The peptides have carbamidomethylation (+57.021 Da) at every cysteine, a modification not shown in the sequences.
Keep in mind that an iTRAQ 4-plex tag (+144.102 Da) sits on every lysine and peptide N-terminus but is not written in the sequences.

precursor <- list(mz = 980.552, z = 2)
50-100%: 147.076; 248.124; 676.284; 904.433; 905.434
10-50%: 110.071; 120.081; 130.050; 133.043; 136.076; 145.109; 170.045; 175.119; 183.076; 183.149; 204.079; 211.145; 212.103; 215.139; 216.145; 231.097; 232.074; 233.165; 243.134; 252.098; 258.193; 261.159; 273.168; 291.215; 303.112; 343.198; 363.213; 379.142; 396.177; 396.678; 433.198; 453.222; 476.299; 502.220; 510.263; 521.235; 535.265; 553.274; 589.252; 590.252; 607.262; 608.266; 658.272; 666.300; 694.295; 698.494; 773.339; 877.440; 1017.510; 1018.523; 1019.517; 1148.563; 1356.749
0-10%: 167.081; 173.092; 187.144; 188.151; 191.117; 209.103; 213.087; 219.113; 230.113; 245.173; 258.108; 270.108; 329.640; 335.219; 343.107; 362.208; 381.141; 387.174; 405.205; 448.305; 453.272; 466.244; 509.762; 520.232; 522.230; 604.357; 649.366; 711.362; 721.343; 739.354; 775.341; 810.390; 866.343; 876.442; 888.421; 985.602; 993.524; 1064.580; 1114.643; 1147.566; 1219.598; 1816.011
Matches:
1. AFLQGGQEATDIALLLR (fairly high)
Chemical formula: C85[13C]3H146N23[15N]O26
Calculated mass: 1959.0911 Da
Intensity explained: 15%
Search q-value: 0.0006
Source protein: Dynactin subunit 1 (Dctn1, O08788)
Protein's organism: Mus musculus
Precursor neutral mass: 1959.089 Da
Residues whose order the peaks leave open: G5-Q7, A9-D11, I12-L16
Ion assignments: 145.109: intact tag | 120.081: imm F | 175.119: y1 | 363.213: b2 | 698.494: y6 | 216.145: b1 | 1356.749: y13 | 476.299: b3 | 448.305: a3 | 335.219: a2 | 188.151: a1 | 604.357: b4 | 985.602: y9 | 1114.643: y10

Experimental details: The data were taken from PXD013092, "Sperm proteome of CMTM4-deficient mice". Sample species: Mus musculus. The sample: material: sperm; itraq mix: Cmtm4 knockout and wild type. Protease for the digest: trypsin. Instrument used: Q Exactive.